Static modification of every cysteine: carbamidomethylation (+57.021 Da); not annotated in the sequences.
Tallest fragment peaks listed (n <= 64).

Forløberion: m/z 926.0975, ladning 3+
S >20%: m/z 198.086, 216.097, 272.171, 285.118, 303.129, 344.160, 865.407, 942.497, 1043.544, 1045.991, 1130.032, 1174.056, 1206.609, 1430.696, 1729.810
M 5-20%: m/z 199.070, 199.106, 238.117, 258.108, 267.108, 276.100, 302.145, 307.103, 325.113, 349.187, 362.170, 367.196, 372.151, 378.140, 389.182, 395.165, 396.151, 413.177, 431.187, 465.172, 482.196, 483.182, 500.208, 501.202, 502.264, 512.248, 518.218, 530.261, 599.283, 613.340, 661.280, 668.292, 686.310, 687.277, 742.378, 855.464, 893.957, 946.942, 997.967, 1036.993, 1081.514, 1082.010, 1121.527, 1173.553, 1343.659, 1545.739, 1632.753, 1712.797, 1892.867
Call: GSASQSPAPTYPSDSHYTSLEQNVPR [99%]
Modified residues: none | Monoisotopic mass: 2775.2736 Da | Mass error: -1.1 ppm | Matched intensity: 82% | Neutral mass: 2775.271 Da | Stretches of unproven order: G1-A3, P9-T10, Q22-V24, P25-R26
Peaks accounted for: 272.171 = y_2 +PR, 613.340 = y_5 +QNV, 742.378 = y_6 +E, 855.464 = y_7 +L, 942.497 = y_8 +S, 1043.544 = y_9 +T, 1206.609 = y_10 +Y, 1343.659 = y_11 +H, 1430.696 = y_12 +S, 1545.739 = y_13 +D, 1632.753 = y_14 +S, 1729.810 = y_15 +P, 865.407 = y_15(2+), 1892.867 = y_16 +Y, 946.942 = y_16(2+), 1045.991 = y_18(2+) +PT, 1081.514 = y_19(2+) +A, 1130.032 = y_20(2+) +P, 1173.553 = y_21(2+) +S, 216.097 = b_3 +GSA, 303.129 = b_4 +S, 431.187 = b_5 +Q, 518.218 = b_6 +S, 686.310 = b_8 +PA, 1712.797 = y_15-17, 1036.993 = y_18-18(2+), 1121.527 = y_20-17(2+), 198.086 = b_3-18, 285.118 = b_4-18, 413.177 = b_5-18, 500.208 = b_6-18, 668.292 = b_8-18, 199.106 = internal-PT, 258.108 = internal-EQ, 344.160 = internal-PTY-18, 362.170 = internal-PTY, 367.196 = internal-PAPT, 372.151 = internal-EQN, 530.261 = internal-PAPTY, 661.280 = internal-PTYPSD, 1082.010 = y_19(2+) 13C, 1174.056 = y_21(2+) 13C

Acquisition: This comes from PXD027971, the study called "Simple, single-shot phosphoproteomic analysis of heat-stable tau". Species listed for the study: Macaca mulatta and Rattus norvegicus. Proteolytic enzyme: trypsin. Spectra were acquired on Q Exactive.